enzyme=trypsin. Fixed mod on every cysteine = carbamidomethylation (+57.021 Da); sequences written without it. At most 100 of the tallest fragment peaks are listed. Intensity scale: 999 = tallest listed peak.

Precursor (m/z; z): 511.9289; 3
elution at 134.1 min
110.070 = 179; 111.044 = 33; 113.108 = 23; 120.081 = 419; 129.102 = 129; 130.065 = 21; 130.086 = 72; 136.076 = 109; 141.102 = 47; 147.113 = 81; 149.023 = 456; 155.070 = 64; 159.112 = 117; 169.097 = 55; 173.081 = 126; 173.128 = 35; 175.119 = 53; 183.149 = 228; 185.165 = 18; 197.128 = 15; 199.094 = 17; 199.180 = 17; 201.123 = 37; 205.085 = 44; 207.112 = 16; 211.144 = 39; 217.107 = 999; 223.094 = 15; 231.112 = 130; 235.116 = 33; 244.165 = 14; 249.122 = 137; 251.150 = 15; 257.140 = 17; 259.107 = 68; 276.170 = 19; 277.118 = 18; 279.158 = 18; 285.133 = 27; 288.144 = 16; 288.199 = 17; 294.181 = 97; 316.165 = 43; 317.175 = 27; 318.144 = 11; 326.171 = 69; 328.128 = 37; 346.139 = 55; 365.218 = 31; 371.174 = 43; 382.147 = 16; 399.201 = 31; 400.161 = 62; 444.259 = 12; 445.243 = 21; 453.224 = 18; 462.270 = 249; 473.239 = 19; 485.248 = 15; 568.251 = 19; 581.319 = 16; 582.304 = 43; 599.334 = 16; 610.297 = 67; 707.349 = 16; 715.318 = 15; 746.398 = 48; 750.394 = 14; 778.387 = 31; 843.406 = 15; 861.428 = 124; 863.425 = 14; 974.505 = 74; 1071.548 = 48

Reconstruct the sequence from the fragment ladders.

Precursor neutral mass is 1532.765 Da (m/z 511.9289, charge state 3+).

For the y series, read from the C-terminus and start from water plus a proton (19.018):
y1 147.113: +128.095 = K
y2 294.181: +147.068 = F
y3 365.218: +71.037 = A
y4 462.270: +97.052 = P
y5 599.334: +137.064 = H
y6 746.398: +147.064 = F
y7 861.428: +115.030 = D
y8 974.505: +113.077 = L/I
Gap between the last y ion and the whole peptide (MH+): 559.27 = an unread stretch

That gives [559.27 Da]LDFHPAFK; these steps do not settle the rest. Read L as L or I.

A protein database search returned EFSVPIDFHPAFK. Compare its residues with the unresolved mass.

559.27 = EFSVP (calculated 559.264)
The whole peptide comes to 1532.766 Da, against 1532.765 measured.

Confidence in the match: secure
Marked peaks: H immonium 110.070, F immonium 120.081, y1-H2O 129.102, y1-NH3 130.086, y1 147.113, a2 249.122, b2-H2O 259.107, y2-H2O 276.170, b2 277.118, y2 294.181, PAF internal 316.165, PID internal 326.171, b3-H2O 346.139, y3 365.218, DFH internal 400.161, y4-H2O 444.259, y4-NH3 445.243, FHPA internal 453.224, y4 462.270, PIDF internal 473.239, y5-NH3 582.304, y5 599.334, PIDFH internal 610.297, PIDFHP internal 707.349, y6 746.398, y7 861.428, y8 974.505